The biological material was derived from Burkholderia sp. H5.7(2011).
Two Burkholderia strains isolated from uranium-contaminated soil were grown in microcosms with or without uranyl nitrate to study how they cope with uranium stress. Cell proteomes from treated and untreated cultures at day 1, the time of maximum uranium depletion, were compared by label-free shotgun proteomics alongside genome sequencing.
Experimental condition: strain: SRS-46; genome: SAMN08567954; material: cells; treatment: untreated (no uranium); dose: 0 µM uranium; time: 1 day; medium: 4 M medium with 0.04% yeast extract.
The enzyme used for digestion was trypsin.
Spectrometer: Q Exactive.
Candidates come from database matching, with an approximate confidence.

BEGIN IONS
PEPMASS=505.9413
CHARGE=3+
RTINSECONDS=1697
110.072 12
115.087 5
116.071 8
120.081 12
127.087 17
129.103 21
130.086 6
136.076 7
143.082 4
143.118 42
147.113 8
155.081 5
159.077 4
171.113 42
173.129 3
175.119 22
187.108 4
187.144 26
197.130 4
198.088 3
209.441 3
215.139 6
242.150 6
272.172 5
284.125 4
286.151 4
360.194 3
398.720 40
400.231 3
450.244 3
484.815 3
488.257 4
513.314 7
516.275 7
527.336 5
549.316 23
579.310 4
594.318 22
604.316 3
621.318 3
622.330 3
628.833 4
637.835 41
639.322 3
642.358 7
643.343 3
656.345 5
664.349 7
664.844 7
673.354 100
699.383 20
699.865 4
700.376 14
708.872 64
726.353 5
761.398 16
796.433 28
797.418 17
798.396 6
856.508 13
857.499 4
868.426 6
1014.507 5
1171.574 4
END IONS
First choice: VAASGVNRPDVFQR
Certainty: 0.99
PTMs: none
Chemical formula: C65H106N22O20
Theoretical neutral mass: 1514.7954 Da
Error: +4.4 ppm
Explained intensity: 55%
Precursor neutral mass: 1514.802 Da
Stretches of unproven order: G5-V6, N7-R8, F12-Q13
Marked peaks:
y12++	673.354
y13++	708.872
a2	143.118
b2	171.113
y11++	637.835
y4	549.316
y1	175.119
y10++	594.318
y6	761.398
imm. F	120.081
y12-NH3++	664.844
y8++	516.275
y5	664.349
b3	242.150
AA-CO internal	115.087
y8-NH3	1014.507
AS internal	159.077
y11-H2O++	628.833
AA internal	143.082
y13-H2O++	699.865
y2-NH3	286.151
y3	450.244